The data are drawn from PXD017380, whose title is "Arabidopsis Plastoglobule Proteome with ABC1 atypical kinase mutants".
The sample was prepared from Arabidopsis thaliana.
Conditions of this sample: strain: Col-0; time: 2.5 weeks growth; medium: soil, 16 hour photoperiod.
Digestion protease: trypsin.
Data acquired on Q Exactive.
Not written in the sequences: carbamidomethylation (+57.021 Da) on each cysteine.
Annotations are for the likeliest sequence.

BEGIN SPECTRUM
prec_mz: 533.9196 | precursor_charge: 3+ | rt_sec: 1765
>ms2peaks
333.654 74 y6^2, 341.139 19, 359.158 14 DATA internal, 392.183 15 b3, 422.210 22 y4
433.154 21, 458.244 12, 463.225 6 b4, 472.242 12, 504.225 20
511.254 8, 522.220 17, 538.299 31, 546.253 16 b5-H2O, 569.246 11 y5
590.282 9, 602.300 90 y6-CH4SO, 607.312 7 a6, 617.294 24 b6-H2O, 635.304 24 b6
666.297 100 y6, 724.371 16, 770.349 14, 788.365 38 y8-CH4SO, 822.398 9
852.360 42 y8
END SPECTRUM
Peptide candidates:
1) IYDATAIGEPM[Oxidation]AM[Oxidation]GK (confidence 99%)
Elemental formula: C68H110N16O24S2; Theoretical neutral mass: 1598.7320 Da; Precursor error: +3.1 ppm; Matched intensity: 72%; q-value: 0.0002; Order not shown by the fragments: I1-D3, T5-A6, G8-E9, A12-K15